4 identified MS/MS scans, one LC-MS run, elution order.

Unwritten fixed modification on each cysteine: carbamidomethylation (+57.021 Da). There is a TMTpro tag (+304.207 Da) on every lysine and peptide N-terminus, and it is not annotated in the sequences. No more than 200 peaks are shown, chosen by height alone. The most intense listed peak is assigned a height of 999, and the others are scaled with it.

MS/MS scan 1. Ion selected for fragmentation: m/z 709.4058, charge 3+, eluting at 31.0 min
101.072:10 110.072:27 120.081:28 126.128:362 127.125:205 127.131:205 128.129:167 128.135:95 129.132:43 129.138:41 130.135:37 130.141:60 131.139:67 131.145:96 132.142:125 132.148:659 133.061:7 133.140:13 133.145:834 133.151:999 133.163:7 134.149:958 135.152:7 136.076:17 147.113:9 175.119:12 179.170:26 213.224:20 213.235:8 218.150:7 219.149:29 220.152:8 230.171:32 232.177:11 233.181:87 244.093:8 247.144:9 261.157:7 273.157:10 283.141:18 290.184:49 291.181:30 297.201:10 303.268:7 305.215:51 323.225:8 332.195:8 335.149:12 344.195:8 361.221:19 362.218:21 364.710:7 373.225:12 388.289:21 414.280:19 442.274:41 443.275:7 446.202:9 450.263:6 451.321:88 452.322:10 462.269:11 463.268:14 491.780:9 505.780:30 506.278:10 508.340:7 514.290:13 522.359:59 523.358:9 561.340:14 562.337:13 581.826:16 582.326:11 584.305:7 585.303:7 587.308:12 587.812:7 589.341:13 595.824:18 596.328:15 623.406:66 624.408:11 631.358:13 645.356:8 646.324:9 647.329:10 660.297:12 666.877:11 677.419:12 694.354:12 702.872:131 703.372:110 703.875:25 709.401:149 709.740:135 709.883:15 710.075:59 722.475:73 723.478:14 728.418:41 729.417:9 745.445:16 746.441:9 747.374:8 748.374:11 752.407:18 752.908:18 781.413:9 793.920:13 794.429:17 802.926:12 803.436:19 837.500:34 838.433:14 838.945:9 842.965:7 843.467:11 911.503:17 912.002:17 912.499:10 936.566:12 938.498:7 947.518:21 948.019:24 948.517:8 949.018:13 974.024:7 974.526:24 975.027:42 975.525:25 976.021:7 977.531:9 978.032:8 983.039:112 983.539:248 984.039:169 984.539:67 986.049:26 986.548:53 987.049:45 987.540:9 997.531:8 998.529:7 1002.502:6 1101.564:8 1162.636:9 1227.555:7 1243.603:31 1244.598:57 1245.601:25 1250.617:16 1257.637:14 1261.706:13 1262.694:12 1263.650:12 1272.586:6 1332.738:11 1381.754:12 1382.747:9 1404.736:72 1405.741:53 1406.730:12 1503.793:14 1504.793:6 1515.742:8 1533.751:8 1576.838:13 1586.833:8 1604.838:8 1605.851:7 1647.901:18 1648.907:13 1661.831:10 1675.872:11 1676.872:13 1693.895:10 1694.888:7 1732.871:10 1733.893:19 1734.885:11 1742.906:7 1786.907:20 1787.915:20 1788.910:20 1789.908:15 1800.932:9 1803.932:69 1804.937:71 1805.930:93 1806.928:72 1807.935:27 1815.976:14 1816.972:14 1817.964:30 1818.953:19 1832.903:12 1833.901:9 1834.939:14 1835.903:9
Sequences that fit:
* HFRPGQYVDVTAK (prob. 99%)
Marked peaks: imm. Q = 101.072, imm. H = 110.072, imm. F = 120.081, tag reporter = 126.128, tag reporter = 127.125, tag reporter = 127.131, tag reporter = 128.129, tag reporter = 128.135, tag reporter = 129.132, tag reporter = 129.138, tag reporter = 130.135, tag reporter = 130.141, tag reporter = 131.139, tag reporter = 131.145, tag reporter = 132.142, tag reporter = 132.148, tag reporter = 133.140, tag reporter = 133.145, tag reporter = 133.151, tag reporter = 134.149, tag reporter = 135.152, imm. Y = 136.076, PGQ internal = 283.141, cleaved tag = 305.215, b3-NH3^2+ = 364.710, b3^2+ = 373.225, a1 = 414.280, b1 = 442.274, b1 iso1 = 443.275, PGQY internal = 446.202, b5^2+ = 450.263, y1 = 451.321, y1 iso1 = 452.322, b6-NH3^2+ = 505.780, b6-NH3^2+ iso1 = 506.278, b6^2+ = 514.290, y2 = 522.359, y2 iso1 = 523.358, b7-NH3^2+ = 587.308, b7-NH3^2+ iso1 = 587.812, b2 = 589.341, b7^2+ = 595.824, b7^2+ iso1 = 596.328, y3 = 623.406, y3 iso1 = 624.408, b8^2+ = 645.356, PGQYVD internal = 660.297, b9-NH3^2+ = 694.354, b9^2+ = 702.872, b9^2+ iso1 = 703.372, b9^2+ iso2 = 703.875, precursor^3+ = 709.401, precursor^3+ iso1 = 709.740, precursor^3+ iso2 = 710.075, y4 = 722.475, y4 iso1 = 723.478, b3-NH3 = 728.418, b3-NH3 iso1 = 729.417, b3 = 745.445, b10^2+ = 752.407, b10^2+ iso1 = 752.908, b11-H2O^2+ = 793.920, b11-H2O^2+ iso1 = 794.429, b11^2+ = 802.926, y5 = 837.500, y12^2+ = 842.965, y12^2+ iso1 = 843.467, y6 = 936.566, y10 = 1381.754, y10 iso1 = 1382.747, b9 = 1404.736, b9 iso1 = 1405.741, b10 = 1503.793, b10 iso1 = 1504.793, b11-H2O = 1586.833, b11 = 1604.838, b11 iso1 = 1605.851, a12 = 1647.901, a12 iso1 = 1648.907, b12 = 1675.872, b12 iso1 = 1676.872

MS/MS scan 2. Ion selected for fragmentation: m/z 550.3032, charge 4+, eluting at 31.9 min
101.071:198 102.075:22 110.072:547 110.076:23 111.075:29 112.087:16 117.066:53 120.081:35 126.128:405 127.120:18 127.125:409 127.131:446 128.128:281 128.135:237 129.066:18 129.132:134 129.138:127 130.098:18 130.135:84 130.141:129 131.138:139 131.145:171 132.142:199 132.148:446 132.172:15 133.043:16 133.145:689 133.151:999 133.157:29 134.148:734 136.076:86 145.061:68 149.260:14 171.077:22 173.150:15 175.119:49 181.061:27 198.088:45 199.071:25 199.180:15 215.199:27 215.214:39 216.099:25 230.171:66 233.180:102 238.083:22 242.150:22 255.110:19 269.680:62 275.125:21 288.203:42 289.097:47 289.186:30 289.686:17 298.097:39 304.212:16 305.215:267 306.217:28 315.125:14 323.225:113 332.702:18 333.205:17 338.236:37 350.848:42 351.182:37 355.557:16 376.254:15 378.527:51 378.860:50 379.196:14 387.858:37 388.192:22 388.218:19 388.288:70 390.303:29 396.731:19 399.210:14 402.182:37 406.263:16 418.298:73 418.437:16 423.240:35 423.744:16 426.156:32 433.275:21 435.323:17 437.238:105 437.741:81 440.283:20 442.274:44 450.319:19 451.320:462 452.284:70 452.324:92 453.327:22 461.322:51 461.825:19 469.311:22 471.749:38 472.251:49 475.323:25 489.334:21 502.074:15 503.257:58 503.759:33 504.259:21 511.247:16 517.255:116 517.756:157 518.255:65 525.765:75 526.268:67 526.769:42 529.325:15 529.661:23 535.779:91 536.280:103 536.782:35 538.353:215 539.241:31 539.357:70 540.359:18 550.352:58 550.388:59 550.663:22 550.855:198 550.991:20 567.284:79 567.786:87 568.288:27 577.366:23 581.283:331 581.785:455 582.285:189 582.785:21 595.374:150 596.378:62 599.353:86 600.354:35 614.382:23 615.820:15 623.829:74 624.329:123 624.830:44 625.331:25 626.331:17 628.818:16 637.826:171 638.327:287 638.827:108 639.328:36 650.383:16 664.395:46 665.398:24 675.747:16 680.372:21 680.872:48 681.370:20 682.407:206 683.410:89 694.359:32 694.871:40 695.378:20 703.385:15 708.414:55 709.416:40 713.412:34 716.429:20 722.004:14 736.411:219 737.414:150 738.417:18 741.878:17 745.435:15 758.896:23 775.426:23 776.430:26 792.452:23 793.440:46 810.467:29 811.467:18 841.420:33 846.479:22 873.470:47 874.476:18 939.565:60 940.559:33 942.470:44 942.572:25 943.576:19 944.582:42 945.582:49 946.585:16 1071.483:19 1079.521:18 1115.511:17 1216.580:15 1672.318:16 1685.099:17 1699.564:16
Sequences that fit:
* FFHHCQLIQSGSK isolated at M+1 (prob. 99%)
Marked peaks: imm. Q = 101.071, imm. Q iso1 = 102.075, imm. H = 110.072, imm. H iso1 = 111.075, SG-CO internal = 117.066, imm. F = 120.081, tag reporter = 126.128, tag reporter = 127.120, tag reporter = 127.125, tag reporter = 127.131, tag reporter = 128.128, tag reporter = 128.135, tag reporter = 129.132, tag reporter = 129.138, tag reporter = 130.135, tag reporter = 130.141, tag reporter = 131.138, tag reporter = 131.145, tag reporter = 132.142, tag reporter = 132.148, imm. C(cam) = 133.043, tag reporter = 133.145, tag reporter = 133.151, tag reporter = 133.157, tag reporter = 134.148, SG internal = 145.061, QS-H2O internal = 198.088, QS internal = 216.099, QL internal = 242.150, y2^2+ = 269.680, HH internal = 275.125, CQ internal = 289.097, y3-H2O^2+ = 289.186, y3-H2O^2+ iso1 = 289.686, HC internal = 298.097, cleaved tag = 305.215, cleaved tag iso1 = 306.217, y4-H2O^2+ = 332.702, y4-H2O^2+ iso1 = 333.205, b6^3+ = 387.858, b6^3+ iso1 = 388.192, y5-H2O^2+ = 396.731, CQL internal = 402.182, HCQ internal = 426.156, b4^2+ = 437.238, b4^2+ iso1 = 437.741, y1 = 451.320, b1 = 452.284, y1 iso1 = 452.324, y1 iso2 = 453.327, b5^2+ = 517.255, b5^2+ iso1 = 517.756, b5^2+ iso2 = 518.255, y2 = 538.353, HCQL internal = 539.241, y2 iso1 = 539.357, y2 iso2 = 540.359, y3-H2O = 577.366, b6^2+ = 581.283, b6^2+ iso1 = 581.785, b6^2+ iso2 = 582.285, b6^2+ iso3 = 582.785, y3 = 595.374, y3 iso1 = 596.378, b2 = 599.353, b2 iso1 = 600.354, b7-H2O^2+ = 628.818, b7^2+ = 637.826, b7^2+ iso1 = 638.327, b7^2+ iso2 = 638.827, b7^2+ iso3 = 639.328, y4-H2O = 664.395, y4-H2O iso1 = 665.398, y4 = 682.407, y4 iso1 = 683.410, a3 = 708.414, a3 iso1 = 709.416, b3 = 736.411, b3 iso1 = 737.414, b3 iso2 = 738.417, y5-H2O = 792.452, y5-NH3 = 793.440, y5 = 810.467, y5 iso1 = 811.467, b4 = 873.470, b4 iso1 = 874.476

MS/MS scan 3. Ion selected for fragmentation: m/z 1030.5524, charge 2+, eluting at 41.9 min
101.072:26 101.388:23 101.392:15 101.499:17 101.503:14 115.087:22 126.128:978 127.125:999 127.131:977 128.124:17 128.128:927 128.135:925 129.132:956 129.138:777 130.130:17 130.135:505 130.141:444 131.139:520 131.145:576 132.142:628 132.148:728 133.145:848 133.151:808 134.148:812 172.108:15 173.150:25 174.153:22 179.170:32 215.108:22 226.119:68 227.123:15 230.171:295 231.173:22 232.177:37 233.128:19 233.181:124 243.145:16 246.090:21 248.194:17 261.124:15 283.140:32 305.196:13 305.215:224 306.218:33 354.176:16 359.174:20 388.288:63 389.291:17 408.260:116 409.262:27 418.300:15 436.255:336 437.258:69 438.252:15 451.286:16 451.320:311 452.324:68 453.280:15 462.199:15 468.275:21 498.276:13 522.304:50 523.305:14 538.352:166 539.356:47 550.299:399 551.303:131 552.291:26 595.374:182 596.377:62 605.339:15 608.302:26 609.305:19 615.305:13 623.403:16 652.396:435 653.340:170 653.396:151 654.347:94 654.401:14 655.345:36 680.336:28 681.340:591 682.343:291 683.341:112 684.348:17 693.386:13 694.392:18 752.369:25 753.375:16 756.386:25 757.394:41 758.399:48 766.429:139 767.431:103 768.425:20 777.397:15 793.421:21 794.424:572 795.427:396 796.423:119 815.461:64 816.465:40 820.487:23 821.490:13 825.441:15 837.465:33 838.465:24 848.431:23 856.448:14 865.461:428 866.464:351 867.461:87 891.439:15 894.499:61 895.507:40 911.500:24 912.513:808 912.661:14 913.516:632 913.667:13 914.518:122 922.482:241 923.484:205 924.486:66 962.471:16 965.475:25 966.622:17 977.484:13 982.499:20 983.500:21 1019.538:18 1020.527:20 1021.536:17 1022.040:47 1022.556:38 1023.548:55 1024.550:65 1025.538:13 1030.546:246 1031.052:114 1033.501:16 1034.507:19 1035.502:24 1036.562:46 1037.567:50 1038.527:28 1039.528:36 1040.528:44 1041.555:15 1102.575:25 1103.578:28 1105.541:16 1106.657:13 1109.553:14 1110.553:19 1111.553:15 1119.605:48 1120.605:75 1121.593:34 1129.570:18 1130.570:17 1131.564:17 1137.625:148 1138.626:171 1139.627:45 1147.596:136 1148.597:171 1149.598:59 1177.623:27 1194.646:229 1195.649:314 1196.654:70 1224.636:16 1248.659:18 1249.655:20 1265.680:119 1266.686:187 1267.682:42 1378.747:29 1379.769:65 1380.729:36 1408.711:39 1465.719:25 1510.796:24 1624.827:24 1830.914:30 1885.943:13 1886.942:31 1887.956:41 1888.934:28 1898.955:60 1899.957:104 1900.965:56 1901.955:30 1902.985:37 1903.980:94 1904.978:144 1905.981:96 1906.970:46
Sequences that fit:
* MNMLAGPQPYGGSK isolated at M+1 (prob. 85%)
* another sequence or form (prob. 15%)
Marked peaks: imm. Q = 101.072, tag reporter = 126.128, tag reporter = 127.125, tag reporter = 127.131, tag reporter = 128.124, tag reporter = 128.128, tag reporter = 128.135, tag reporter = 129.132, tag reporter = 129.138, tag reporter = 130.130, tag reporter = 130.135, tag reporter = 130.141, tag reporter = 131.139, tag reporter = 131.145, tag reporter = 132.142, tag reporter = 132.148, tag reporter = 133.145, tag reporter = 133.151, tag reporter = 134.148, PQ internal = 226.119, PQ internal iso1 = 227.123, PY-CO internal = 233.128, NM internal = 246.090, PY internal = 261.124, GPQ internal = 283.140, cleaved tag = 305.215, cleaved tag iso1 = 306.218, AGPQ internal = 354.176, NML internal = 359.174, a1 = 408.260, a1 iso1 = 409.262, b1 = 436.255, b1 iso1 = 437.258, y1 = 451.320, y1 iso1 = 452.324, PYGGS internal = 462.199, a2 = 522.304, a2 iso1 = 523.305, y2 = 538.352, y2 iso1 = 539.356, b2 = 550.299, b2 iso1 = 551.303, y3 = 595.374, y3 iso1 = 596.377, y4 = 652.396, a3 = 653.340, y4 iso1 = 653.396, a3 iso1 = 654.347, y4 iso2 = 654.401, a3 iso2 = 655.345, b3 = 681.340, b3 iso1 = 682.343, b3 iso2 = 683.341, b3 iso3 = 684.348, a4 = 766.429, a4 iso1 = 767.431, b4-NH3 = 777.397, b4 = 794.424, b4 iso1 = 795.427, y5 = 815.461, y5 iso1 = 816.465, a5 = 837.465, a5 iso1 = 838.465, b5-NH3 = 848.431, b5 = 865.461, b5 iso1 = 866.464, b5 iso2 = 867.461, y6-H2O = 894.499, y6-H2O iso1 = 895.507, y6 = 912.513, y6 iso1 = 913.516, y6 iso2 = 914.518, b6 = 922.482, b6 iso1 = 923.484, b6 iso2 = 924.486, b7 = 1019.538, y7-H2O = 1022.556, y7-NH3 = 1023.548, y7-NH3 iso1 = 1024.550, y8-H2O = 1119.605, y8-NH3 = 1120.605, y8 = 1137.625, y8 iso1 = 1138.626, y8 iso2 = 1139.627, b8 = 1147.596, b8 iso1 = 1148.597, b8 iso2 = 1149.598, y9-NH3 = 1177.623, y9 = 1194.646, y9 iso1 = 1195.649, y9 iso2 = 1196.654, y10-NH3 = 1248.659, y10-NH3 iso1 = 1249.655, y10 = 1265.680, y10 iso1 = 1266.686, y10 iso2 = 1267.682

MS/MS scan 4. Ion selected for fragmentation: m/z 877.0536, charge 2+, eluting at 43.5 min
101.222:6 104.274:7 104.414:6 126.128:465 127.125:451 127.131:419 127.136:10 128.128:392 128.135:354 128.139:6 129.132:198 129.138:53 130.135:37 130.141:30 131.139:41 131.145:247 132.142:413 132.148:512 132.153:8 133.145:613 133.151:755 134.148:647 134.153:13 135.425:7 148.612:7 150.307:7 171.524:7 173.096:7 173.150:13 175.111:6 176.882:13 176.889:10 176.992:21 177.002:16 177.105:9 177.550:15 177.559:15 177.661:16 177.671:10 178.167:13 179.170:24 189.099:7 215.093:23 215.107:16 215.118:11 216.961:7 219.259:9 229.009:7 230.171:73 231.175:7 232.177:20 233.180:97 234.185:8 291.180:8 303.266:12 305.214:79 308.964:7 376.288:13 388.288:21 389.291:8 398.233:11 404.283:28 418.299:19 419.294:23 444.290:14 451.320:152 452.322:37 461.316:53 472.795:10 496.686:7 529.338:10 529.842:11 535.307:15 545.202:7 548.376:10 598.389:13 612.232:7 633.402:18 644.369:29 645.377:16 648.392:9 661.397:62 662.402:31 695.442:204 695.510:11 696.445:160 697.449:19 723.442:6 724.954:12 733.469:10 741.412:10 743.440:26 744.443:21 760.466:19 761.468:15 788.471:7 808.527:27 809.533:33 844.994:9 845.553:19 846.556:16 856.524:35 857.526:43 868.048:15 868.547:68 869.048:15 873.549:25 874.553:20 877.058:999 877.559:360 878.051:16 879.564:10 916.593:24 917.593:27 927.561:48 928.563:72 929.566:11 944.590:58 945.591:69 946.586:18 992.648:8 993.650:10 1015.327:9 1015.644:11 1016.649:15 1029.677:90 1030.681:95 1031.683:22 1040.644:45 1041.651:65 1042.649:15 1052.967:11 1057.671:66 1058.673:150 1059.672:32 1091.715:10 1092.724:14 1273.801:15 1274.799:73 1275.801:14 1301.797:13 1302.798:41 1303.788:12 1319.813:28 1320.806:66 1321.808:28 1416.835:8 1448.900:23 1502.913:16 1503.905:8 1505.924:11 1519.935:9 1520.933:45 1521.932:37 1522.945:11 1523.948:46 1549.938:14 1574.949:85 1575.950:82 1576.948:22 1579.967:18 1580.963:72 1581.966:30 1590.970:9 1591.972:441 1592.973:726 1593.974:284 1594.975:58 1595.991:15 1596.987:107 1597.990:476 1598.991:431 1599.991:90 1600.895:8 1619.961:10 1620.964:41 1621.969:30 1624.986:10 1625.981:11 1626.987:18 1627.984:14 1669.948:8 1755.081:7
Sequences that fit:
* RAEVLALPFK isolated at M+1 (prob. 90%)
Marked peaks: tag reporter = 126.128, tag reporter = 127.125, tag reporter = 127.131, tag reporter = 127.136, tag reporter = 128.128, tag reporter = 128.135, tag reporter = 128.139, tag reporter = 129.132, tag reporter = 129.138, tag reporter = 130.135, tag reporter = 130.141, tag reporter = 131.139, tag reporter = 131.145, tag reporter = 132.142, tag reporter = 132.148, tag reporter = 132.153, tag reporter = 133.145, tag reporter = 133.151, tag reporter = 134.148, tag reporter = 134.153, cleaved tag = 305.214, y1 = 451.320, y1 iso1 = 452.322, b1 = 461.316, b6^2+ = 472.795, b7^2+ = 529.338, b7^2+ iso1 = 529.842, y2 = 598.389, a3 = 633.402, b3-NH3 = 644.369, b3-NH3 iso1 = 645.377, b3 = 661.397, b3 iso1 = 662.402, y3 = 695.442, y3 iso1 = 696.445, y3 iso2 = 697.449, b4-NH3 = 743.440, b4-NH3 iso1 = 744.443, b4 = 760.466, b4 iso1 = 761.468, y4 = 808.527, y4 iso1 = 809.533, a5 = 845.553, a5 iso1 = 846.556, b5-NH3 = 856.524, b5-NH3 iso1 = 857.526, precursor-NH3^2+ = 868.048, precursor-NH3^2+ iso1 = 868.547, precursor-NH3^2+ iso2 = 869.048, b5 = 873.549, b5 iso1 = 874.553, y5 = 879.564, a6 = 916.593, a6 iso1 = 917.593, b6-NH3 = 927.561, b6-NH3 iso1 = 928.563, b6-NH3 iso2 = 929.566, b6 = 944.590, b6 iso1 = 945.591, b6 iso2 = 946.586, y6 = 992.648, y6 iso1 = 993.650, a7 = 1029.677, a7 iso1 = 1030.681, a7 iso2 = 1031.683, b7-NH3 = 1040.644, b7-NH3 iso1 = 1041.651, b7-NH3 iso2 = 1042.649, b7 = 1057.671, b7 iso1 = 1058.673, b7 iso2 = 1059.672, y7 = 1091.715, y7 iso1 = 1092.724, a9 = 1273.801, a9 iso1 = 1274.799, a9 iso2 = 1275.801, b9 = 1301.797, b9 iso1 = 1302.798

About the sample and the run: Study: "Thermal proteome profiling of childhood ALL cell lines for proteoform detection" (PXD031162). The origin of the sample is Homo sapiens. Cells heated 3 min at 8 temperatures (41–63 °C), freeze-thaw lysis, soluble fraction digested with Lys-C/trypsin, TMTpro 16-plex labeled (two cell lines per set), HiRIEF fractionation (pI 3-10), nanoLC C18 on Q Exactive HF, DDA top5 HCD. The sample: material: cells; health: childhood B cell precursor acute lymphoblastic leukemia; extract: soluble protein after heat treatment; fraction: 56. The peptides come from proteins digested with trypsin. Run on Q Exactive HF, fragmented with HCD.